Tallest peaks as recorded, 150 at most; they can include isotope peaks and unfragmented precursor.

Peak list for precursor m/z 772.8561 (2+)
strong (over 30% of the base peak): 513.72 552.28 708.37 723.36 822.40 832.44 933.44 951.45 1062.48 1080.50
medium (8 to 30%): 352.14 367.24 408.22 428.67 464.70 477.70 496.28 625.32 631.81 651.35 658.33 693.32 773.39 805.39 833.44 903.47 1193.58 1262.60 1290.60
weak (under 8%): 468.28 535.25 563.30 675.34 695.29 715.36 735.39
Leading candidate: ALS(+79.97)LEENGVGSNFK
Reliability: 99%
Other possibilities: none
Modifications: phosphorylation on S3
Cleavages seen: 7 of 13
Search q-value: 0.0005
Protein match: Dedicator of cytokinesis protein 8 (DOCK8, Q8NF50)
Taxon: Homo sapiens
Neutral mass: 1543.698 Da
Fragment ions: 496.28 b5-H3PO4, 535.25 y5-NH3, 552.28 y5, 625.32 b6-H3PO4, 631.81 y12-H3PO4++, 651.35 y6, 708.37 y7, 805.39 y8-NH3, 822.40 y8, 933.44 y9-H2O, 951.45 y9, 1062.48 y10-H2O, 1080.50 y10, 1193.58 y11, 1262.60 y12-H3PO4

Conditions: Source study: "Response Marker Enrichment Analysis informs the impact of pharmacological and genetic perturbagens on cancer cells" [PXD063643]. The sample was sourced from Homo sapiens. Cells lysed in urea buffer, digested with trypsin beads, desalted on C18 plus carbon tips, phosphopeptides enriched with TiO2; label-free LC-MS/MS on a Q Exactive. Conditions of this sample: strain: P31/FUJ; material: acute myeloid leukaemia cell line cells; health: acute myeloid leukaemia; treatment: cytarabine; dose: 2 µM; time: 24 h; extract: phosphopeptide enrichment (TiO2). Enzyme: trypsin. Recorded on Q Exactive.